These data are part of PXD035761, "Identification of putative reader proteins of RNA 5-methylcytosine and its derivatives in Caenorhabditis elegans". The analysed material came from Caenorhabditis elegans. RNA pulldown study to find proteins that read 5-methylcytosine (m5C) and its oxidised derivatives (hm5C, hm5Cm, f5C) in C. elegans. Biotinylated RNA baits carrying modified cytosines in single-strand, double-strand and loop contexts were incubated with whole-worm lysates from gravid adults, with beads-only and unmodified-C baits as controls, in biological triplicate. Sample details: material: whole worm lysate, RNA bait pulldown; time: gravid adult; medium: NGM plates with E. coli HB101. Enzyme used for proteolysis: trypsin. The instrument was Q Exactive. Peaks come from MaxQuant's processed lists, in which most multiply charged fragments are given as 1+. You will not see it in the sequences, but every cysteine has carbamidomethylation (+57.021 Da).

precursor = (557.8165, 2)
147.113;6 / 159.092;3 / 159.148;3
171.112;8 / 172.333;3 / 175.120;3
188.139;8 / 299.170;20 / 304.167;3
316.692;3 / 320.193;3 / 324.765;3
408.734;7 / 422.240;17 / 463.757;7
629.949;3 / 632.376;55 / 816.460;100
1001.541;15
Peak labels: 147.11 [y1] | 171.11 [b2] | 299.17 [b3] | 316.69 [y5++] | 408.73 [y7++] | 422.24 [y3] | 463.76 [y8-H2O++] | 632.38 [y5] | 816.46 [y7] | 1001.54 [y9]
Best hit: IGQPSPLFQK (99%)
Modified residues: none; Chemical formula: C52H83N13O14; Calculated mass: 1113.6182 Da; Mass error: +0.2 ppm; Explained intensity: 88%; Bond coverage: 6 of 9; Protein: Methionine--tRNA ligase, cytoplasmic (mars-1, Q20970); Location: 567-576; Organism: Caenorhabditis elegans; Residues the ladder does not order: P4-S5, P6-L7, F8-Q9